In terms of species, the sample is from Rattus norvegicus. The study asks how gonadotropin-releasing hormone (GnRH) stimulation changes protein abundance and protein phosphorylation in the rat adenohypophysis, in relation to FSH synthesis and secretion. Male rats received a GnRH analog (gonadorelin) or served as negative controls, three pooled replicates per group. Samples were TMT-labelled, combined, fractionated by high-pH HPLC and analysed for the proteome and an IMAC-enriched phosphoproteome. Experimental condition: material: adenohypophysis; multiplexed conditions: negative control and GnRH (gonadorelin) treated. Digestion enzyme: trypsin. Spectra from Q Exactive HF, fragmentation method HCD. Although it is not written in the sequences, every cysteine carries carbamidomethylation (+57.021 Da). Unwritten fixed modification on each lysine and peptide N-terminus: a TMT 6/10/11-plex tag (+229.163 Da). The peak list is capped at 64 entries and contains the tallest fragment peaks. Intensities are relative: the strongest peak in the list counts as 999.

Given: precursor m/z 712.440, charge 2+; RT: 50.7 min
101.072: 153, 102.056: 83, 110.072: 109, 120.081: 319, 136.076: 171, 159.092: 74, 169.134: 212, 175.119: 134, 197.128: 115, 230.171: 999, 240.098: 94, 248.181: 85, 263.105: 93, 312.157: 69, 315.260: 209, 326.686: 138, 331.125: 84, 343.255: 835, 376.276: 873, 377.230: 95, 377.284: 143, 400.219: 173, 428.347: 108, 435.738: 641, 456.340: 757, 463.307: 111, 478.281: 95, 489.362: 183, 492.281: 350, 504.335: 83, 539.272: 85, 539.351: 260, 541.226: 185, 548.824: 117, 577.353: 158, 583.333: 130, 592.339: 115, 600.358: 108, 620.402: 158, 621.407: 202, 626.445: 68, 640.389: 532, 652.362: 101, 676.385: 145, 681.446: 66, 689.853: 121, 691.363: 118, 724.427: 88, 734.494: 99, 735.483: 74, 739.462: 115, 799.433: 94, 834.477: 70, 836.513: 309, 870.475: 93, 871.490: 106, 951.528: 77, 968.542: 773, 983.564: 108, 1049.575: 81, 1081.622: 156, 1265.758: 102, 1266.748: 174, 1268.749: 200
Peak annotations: 376.28 -> y1 +K; 463.31 -> y2 +S; 577.35 -> y3 +N; 724.43 -> y4 +F; 871.49 -> y5 +F; 968.54 -> y6 +P; 1081.62 -> y7 +L; 343.26 -> b1 +L; 456.34 -> b2 +L; 315.26 -> a1; 428.35 -> a2; 120.08 -> imm(F); 230.17 -> cleaved tag
Plausible peptides:
1. LLPFFNSK, probability 99%
Mods: only the fixed ones
Cleavages seen: 7 of 7
Protein match: Sterile alpha motif domain containing 9 (Samd9, A0A0G2JVW6)
Protein positions: 1219-1226
Taxon: Rattus norvegicus
Order not shown by the fragments: none
Probably co-isolated: GDHLFALLSSEIQQEDPVTYK, 4+, precursor 712.89. Ions: 640.39 -> y3; 652.36 -> b4; 739.46 -> y4; 799.43 -> b5; 836.51 -> y5; 870.48 -> b6